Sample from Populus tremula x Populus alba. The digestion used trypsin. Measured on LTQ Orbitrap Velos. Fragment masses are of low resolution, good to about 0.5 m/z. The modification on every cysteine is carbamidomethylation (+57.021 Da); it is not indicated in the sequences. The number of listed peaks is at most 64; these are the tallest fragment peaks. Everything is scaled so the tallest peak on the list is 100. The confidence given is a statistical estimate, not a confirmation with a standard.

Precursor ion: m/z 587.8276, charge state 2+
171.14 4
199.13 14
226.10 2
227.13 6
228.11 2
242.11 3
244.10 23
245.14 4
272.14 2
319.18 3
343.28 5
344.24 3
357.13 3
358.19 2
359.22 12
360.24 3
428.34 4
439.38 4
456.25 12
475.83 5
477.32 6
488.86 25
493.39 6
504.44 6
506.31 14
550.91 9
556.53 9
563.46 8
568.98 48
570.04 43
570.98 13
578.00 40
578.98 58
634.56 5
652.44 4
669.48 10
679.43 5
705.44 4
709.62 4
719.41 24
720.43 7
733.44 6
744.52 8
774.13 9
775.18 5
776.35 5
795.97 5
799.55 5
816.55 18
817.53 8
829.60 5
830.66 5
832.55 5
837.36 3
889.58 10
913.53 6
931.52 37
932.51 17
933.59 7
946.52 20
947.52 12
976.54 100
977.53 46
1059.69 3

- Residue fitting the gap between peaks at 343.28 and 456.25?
  Gap: 112.97 | Match: leucine or isoleucine (L/I) | Residue mass: 113.08

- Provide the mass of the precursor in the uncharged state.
  Computed: 1173.641 Da. Method: (m/z − 1.00728) × 2.

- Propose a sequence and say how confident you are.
  VVSGINVFDPK (prob. 99%)

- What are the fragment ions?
  171.14 is a2 | 199.13 is b2 | 226.10 is y2-H2O | 227.13 is y2-NH3 | 244.10 is y2 | 343.28 is b4 | 359.22 is y3 | 428.34 is a5 | 456.25 is b5 | 488.86 is y9^2+ | 506.31 is y4 | 578.98 is precursor-H2O^2+ | 652.44 is b7-NH3 | 669.48 is b7 | 719.41 is y6 | 720.43 is y6 isotope | 799.55 is b8-NH3 | 816.55 is b8 | 817.53 is b8 isotope | 832.55 is y7 | 889.58 is y8 | 913.53 is b9-H2O | 931.52 is b9 | 932.51 is b9 isotope | 976.54 is y9 | 977.53 is y9 isotope

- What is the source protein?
  Uncharacterized protein (POPTR_015G029100v4, A0ACC0RVE8, Populus trichocarpa), residues 512 to 522; the same sequence is also encoded elsewhere (other genes: 11).

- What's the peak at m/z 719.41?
  Assignment for m/z 719.41: y6, i.e. the last 6 residues (NVFDPK), charge 1+.

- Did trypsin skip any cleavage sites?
  Zero.